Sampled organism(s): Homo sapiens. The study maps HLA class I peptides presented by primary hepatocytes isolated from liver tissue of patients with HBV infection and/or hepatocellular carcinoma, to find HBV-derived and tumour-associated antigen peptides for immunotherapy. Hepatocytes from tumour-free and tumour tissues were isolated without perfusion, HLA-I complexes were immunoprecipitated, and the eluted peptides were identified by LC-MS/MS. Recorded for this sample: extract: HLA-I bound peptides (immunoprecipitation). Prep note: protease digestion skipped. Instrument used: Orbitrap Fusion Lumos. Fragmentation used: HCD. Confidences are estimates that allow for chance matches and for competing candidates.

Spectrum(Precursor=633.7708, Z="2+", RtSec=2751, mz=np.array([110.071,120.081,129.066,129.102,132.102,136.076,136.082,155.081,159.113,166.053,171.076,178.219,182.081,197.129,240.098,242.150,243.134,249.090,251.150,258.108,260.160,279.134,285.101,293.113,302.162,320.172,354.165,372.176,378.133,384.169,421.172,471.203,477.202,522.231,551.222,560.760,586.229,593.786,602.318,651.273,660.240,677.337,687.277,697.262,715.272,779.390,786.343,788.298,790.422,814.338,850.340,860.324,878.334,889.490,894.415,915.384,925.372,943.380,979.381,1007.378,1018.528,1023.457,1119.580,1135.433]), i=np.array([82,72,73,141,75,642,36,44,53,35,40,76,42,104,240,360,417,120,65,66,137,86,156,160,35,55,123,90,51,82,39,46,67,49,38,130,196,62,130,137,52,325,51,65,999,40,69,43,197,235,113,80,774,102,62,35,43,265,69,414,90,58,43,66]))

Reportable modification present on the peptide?
The answer is yes: oxidation on M2.

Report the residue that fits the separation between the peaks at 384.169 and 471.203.
The spacing of 87.034 matches serine (S), whose residue mass is 87.032.

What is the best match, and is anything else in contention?
#1 HM(ox)VSDEYEQL (0.99)

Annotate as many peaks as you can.
b6 at 715.272, b7 at 878.334, Imm-Y at 136.076, y2-NH3 at 243.134, b8 at 1007.378, y2-H2O at 242.150, b8-CH4SO at 943.380, EQ-H2O internal at 240.098, b7-CH4SO at 814.338, b5 at 586.229, EY internal at 293.113, b2 at 285.101, b6-CH4SO at 651.273, y2 at 260.160, a7 at 850.340, y3-NH3 at 372.176, Imm-H at 110.071, b3 at 384.169, b7-H2O at 860.324, y1 at 132.102, a8 at 979.381, b9 at 1135.433, EQ internal at 258.108, b6-H2O at 697.262, b3-CH4SO at 320.172, a6 at 687.277, b5-CH4SO at 522.231, b4 at 471.203, YEQ internal at 421.172
Apparently also in the isolation window: M(ox)TEVLPNQRY (2+, m/z 633.81): y1 at 182.081, b2 at 249.090, b3 at 378.133, b4 at 477.202, y5 at 677.337, y6 at 790.422, y7 at 889.490, y8 at 1018.528, y9 at 1119.580